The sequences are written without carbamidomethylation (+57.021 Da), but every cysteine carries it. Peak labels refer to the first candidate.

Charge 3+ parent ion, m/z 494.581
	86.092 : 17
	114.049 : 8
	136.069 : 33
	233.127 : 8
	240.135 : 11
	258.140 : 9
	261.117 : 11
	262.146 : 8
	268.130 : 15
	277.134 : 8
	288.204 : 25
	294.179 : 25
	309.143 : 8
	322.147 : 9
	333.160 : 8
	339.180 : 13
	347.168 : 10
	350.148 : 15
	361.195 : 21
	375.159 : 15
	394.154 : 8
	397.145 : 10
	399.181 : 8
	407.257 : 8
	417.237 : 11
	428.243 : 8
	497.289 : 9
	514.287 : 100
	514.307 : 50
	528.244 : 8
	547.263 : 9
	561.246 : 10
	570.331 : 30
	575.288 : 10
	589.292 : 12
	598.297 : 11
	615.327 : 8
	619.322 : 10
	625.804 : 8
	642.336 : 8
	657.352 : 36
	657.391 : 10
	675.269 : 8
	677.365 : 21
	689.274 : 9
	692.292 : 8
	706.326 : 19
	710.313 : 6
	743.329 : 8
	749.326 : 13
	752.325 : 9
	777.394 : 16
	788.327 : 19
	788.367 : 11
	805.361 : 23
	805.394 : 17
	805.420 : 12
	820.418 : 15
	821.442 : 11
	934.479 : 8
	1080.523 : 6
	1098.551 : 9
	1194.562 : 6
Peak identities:
288.204: y2 +LR
514.307: y4 +PE
677.365: y5 +Y
339.180: y5²⁺
350.148: b2 +WY
706.326: b5 +LEN
805.394: b6 +V
1194.562: b9 +YPE
788.367: b6-NH3
777.394: a6
Assignment: WYLENVYPELR
Chance of being right: 99%
Modifications: none
Molecular formula: C71H100N16O19
Monoisotopic mass: 1480.7351 Da
Source protein: Polypeptide N-acetylgalactosaminyltransferase 2 (GALNT2, Q10471)
Taxon: Homo sapiens
Precursor neutral mass: 1480.721 Da
Stretches of unproven order: W1-Y2, L3-N5, P8-E9, L10-R11

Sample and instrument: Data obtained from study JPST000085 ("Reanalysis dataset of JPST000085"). The analysed material came from Homo sapiens. Sample conditions: strain: 585A1 induced pluripotent stem cell line; material: cells. Proteins were cut into peptides with trypsin. Acquisition was done on TripleTOF 5600.